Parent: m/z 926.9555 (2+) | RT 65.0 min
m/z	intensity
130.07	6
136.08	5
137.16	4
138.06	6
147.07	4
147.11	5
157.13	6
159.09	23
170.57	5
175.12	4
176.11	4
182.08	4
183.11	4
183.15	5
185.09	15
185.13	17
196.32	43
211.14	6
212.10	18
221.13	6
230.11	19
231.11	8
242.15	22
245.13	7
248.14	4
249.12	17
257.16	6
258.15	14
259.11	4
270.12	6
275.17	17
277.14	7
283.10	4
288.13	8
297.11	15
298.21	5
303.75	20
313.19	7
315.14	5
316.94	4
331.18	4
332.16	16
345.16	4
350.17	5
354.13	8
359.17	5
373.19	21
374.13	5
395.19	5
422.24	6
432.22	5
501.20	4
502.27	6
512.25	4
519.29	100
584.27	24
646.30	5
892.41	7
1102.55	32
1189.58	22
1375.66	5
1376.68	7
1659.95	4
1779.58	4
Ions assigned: y1 (147.11) | immonium W (159.09) | int PL-CO (183.15) | int SP (185.09) | int PL (211.14) | b3-H2O (212.10) | int TF-CO (221.13) | b3 (230.11) | int TF-H2O (231.11) | int PF (245.13) | int TF (249.12) | y2-H2O (257.16) | y2-NH3 (258.15) | int TW-H2O (270.12) | y2 (275.17) | int TW (288.13) | int TFT-H2O (332.16) | int TFT (350.17) | b4-H2O (359.17) | int PFQ (373.19) | int SGND (374.13) | y3 (422.24) | y4-NH3 (502.27) | y4 (519.29) | int PLSGND (584.27) | b6-H2O (646.30) | y8 (892.41) | y10 (1102.55) | y11 (1189.58) | y12 (1375.66)
Proposed peptide: GATFTWSPLSGNDPFQK, 0.90
PTMs: none | Molecular formula: C85H121N21O26 | Calculated monoisotopic mass: 1851.8792 Da | Share of listed intensity explained: 63% | Bonds covered: 9 of 16 | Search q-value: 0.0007 | Precursor neutral mass: 1851.896 Da

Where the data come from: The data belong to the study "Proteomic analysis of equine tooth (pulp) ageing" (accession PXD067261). The sample was sourced from Equus caballus. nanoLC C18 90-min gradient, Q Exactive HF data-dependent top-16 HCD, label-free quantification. Sample details: material: dental pulp of cheek tooth; extract: guanidine hydrochloride extract. The proteins underwent trypsin digestion. MS used: Q Exactive HF.